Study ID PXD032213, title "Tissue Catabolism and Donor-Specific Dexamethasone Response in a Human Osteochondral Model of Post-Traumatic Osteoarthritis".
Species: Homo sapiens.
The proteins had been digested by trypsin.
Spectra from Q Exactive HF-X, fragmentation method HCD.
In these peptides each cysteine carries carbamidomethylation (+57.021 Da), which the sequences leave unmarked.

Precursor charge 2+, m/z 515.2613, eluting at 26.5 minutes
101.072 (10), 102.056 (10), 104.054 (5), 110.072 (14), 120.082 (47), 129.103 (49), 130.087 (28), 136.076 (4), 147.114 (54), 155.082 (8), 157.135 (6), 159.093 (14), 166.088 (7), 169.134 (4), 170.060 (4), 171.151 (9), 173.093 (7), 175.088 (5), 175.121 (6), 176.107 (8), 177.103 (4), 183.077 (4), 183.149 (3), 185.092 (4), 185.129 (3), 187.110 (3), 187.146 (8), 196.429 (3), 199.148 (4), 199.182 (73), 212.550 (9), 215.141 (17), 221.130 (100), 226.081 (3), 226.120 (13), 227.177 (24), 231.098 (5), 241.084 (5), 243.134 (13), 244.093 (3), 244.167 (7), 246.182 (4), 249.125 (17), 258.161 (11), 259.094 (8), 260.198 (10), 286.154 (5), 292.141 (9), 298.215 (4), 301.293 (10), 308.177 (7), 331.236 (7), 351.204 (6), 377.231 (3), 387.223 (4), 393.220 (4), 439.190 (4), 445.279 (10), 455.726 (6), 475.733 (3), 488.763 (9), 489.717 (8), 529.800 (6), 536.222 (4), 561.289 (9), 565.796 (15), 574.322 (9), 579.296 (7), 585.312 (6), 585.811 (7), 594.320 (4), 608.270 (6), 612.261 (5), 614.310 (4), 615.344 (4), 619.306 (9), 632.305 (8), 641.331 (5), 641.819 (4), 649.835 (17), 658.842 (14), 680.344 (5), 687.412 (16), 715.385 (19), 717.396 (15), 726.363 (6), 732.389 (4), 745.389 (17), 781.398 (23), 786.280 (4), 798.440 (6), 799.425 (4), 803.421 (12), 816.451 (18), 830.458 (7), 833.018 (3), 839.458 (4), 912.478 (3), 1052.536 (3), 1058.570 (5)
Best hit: TFTTWM[+15.9949]VK (99%)
Mods: oxidation on M6
Molecular formula: C48H72N10O13S
Theoretical neutral mass: 1028.5001 Da
Matched intensity: 36%
Bond coverage: 6 of 7
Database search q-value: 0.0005
Protein: Interleukin-6 receptor subunit alpha (IL6R, P08887)
Position in protein: 264-271
Observed mass: 1028.508 Da
Residues whose order the peaks leave open: T1-F2
Matched peaks:
ion	m/z
y1	147.114
y2	246.182
y3	393.220
y4	579.296
y5	680.344
y6	781.398
b2	249.125
y1-H2O	129.103
y1-NH3	130.087
y4-H2O	561.289
y6-CH4SO	717.396
y7-H2O++	455.726
a2	221.130
internal TTWM[+15.9949]	536.222
Imm-M	104.054
Imm-F	120.082
Imm-W	159.093
Further peaks fit a co-eluting peptide: ILEENKELENALK (3+), giving b2 227.177, y2 260.198, y3 331.236, y4 445.279, y5 574.322, y6 687.412, y7 816.451